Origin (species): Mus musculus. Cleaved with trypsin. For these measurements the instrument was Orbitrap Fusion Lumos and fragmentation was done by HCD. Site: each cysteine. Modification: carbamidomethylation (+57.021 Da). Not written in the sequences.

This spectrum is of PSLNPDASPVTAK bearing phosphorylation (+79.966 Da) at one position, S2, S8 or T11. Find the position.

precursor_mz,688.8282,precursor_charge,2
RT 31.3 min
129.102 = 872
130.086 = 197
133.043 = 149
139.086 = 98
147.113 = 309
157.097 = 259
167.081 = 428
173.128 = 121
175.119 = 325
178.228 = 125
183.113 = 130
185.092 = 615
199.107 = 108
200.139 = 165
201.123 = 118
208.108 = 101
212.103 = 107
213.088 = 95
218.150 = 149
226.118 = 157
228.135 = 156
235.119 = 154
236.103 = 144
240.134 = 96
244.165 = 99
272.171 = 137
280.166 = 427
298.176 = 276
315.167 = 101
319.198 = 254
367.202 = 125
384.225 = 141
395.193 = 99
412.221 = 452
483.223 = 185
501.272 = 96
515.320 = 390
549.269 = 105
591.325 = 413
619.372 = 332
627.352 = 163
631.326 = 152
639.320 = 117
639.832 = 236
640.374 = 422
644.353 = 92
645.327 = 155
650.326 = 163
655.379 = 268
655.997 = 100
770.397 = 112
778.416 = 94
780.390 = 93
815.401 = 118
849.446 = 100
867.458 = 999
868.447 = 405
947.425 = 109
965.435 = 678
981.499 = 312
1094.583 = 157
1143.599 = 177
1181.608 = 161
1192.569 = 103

y3 at 319.198 and y5 at 515.320 can be matched with the modification on S8, but not with it on T11. What is seen for b2 at 185.092, b4 at 412.221 and y9 at 965.435 fits S8 and does not fit S2. With the modification at S8, the peptide reads PSLNPDAS(+79.97)PVTAK.

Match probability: 99%
Matched peaks:
y9-H3PO4: 867.458
y1-H2O: 129.102
y9: 965.435
b2: 185.092
b4: 412.221
b2-H2O: 167.081
b3-H2O: 280.166
y5: 515.320
y10-H3PO4: 981.499
y1: 147.113
b3: 298.176
y7-H3PO4: 655.379
a2: 157.097
y3: 319.198
prec-H3PO4(2+): 639.832
y1-NH3: 130.086
y9(2+): 483.223
y2-H2O: 200.139
y12-H3PO4: 1181.608
y11-H3PO4: 1094.583
LN internal: 228.135
y2: 218.150
a4: 384.225
y2-NH3: 201.123
y8-H3PO4: 770.397
y9-H2O: 947.425
NP internal: 212.103
y11: 1192.569
SLN internal: 315.167
b4-NH3: 395.193
PD internal: 213.088